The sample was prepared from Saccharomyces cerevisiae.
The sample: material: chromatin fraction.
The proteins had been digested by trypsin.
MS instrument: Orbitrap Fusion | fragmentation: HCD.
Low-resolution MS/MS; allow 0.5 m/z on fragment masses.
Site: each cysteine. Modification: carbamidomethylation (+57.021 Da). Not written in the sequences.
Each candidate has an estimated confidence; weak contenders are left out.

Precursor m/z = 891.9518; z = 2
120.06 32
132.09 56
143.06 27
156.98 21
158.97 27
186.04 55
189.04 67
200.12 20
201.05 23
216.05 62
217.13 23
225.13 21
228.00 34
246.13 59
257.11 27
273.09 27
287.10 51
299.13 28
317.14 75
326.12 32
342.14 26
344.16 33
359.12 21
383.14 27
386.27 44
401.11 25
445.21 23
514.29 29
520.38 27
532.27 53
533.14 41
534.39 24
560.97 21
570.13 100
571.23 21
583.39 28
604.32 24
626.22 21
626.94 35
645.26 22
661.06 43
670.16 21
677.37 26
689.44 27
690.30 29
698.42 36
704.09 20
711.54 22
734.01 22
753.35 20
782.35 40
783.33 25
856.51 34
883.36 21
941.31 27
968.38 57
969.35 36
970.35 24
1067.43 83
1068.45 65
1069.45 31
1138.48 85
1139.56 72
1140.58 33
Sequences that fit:
  SANLMAGHWVAISGAAGGL (confidence 99%)
Modifications: none; Formula: C78H123N23O23S; Theoretical neutral mass: 1781.8883 Da; Precursor mass error: +0.4 ppm; Explained intensity: 43%; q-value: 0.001; From protein: Alcohol dehydrogenase 1 (ADH1, P00330); Protein positions: 165-183; Protein's organism: Saccharomyces cerevisiae; Measured neutral mass: 1781.889 Da; Termini: one end was not made by the enzyme
Annotation:
120.06 32 "none"
132.09 56 "y1"
143.06 27 "none"
156.98 21 "none"
158.97 27 "none"
186.04 55 "none"
189.04 67 "y2"
200.12 20 "none"
201.05 23 "none"
216.05 62 "none"
217.13 23 "none"
225.13 21 "none"
228.00 34 "y3-18"
246.13 59 "y3"
257.11 27 "none"
273.09 27 "b3"
287.10 51 "none"
299.13 28 "y4-18"
317.14 75 "y4"
326.12 32 "none"
342.14 26 "none"
344.16 33 "none"
359.12 21 "none"
383.14 27 "none"
386.27 44 "b4"
401.11 25 "none"
445.21 23 "y6"
514.29 29 "y7-18"
520.38 27 "none"
532.27 53 "y7"
533.14 41 "none"
534.39 24 "b10^2"
560.97 21 "none"
570.13 100 "none"
571.23 21 "none"
583.39 28 "none"
604.32 24 "none"
626.22 21 "none"
626.94 35 "none"
645.26 22 "b7 or y8"
661.06 43 "none"
670.16 21 "none"
677.37 26 "none"
689.44 27 "none"
690.30 29 "none"
698.42 36 "b14^2"
704.09 20 "none"
711.54 22 "none"
734.01 22 "b15^2"
753.35 20 "none"
782.35 40 "b8"
783.33 25 "b8 isotope"
856.51 34 "none"
883.36 21 "none"
941.31 27 "none"
968.38 57 "b9"
969.35 36 "b9 isotope"
970.35 24 "none"
1067.43 83 "b10"
1068.45 65 "b10 isotope"
1069.45 31 "none"
1138.48 85 "y12 or b11"
1139.56 72 "none"
1140.58 33 "none"